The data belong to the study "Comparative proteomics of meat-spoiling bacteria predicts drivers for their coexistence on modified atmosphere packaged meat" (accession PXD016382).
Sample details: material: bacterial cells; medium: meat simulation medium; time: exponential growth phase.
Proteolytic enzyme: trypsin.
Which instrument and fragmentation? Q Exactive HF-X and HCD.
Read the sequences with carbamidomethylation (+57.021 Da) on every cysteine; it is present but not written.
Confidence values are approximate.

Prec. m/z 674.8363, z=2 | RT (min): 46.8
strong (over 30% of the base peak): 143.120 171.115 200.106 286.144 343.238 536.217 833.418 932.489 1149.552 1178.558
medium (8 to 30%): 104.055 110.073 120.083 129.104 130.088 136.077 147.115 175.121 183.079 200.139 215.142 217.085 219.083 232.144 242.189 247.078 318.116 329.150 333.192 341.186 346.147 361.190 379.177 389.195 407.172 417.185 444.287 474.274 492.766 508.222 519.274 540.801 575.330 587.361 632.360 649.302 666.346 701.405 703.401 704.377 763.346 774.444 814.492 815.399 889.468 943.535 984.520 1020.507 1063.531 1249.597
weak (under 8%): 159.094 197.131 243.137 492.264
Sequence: VADMVEEMTPVK (confidence 0.99)
Modifications: none
Molecular formula: C57H97N13O20S2
Precursor error: +12.3 ppm
Cleavages seen: 10 of 11
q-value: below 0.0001
From protein: DNA polymerase III PolC-type (polC, A0A7Z8G3P4)
Residues: 807-818
Organism: Carnobacterium divergens
Measured neutral mass: 1347.658 Da
Annotated peaks:
- imm(M), 104.055
- y(1)-H2O, 129.104
- y(1)-NH3, 130.088
- a(2), 143.120
- y(1), 147.115
- b(2), 171.115
- int(PV), 197.131
- int(DM-CO), 219.083
- int(DM), 247.078
- b(3), 286.144
- int(ADM), 318.116
- y(3), 343.238
- int(DMV), 346.147
- b(4), 417.185
- y(4), 444.287
- y(5), 575.330
- y(6), 704.377
- y(7), 833.418
- y(8), 932.489
- y(9), 1063.531
- y(10), 1178.558
- y(11), 1249.597
Likely also present: AQEMDAAIWGTR [z=2] - y(1) 175.121, b(2) 200.106, b(3) 329.150, y(3) 333.192, y(4) 519.274, y(5) 632.360, y(6) 703.401, y(8) 889.468, y(9) 1020.507, y(10) 1149.552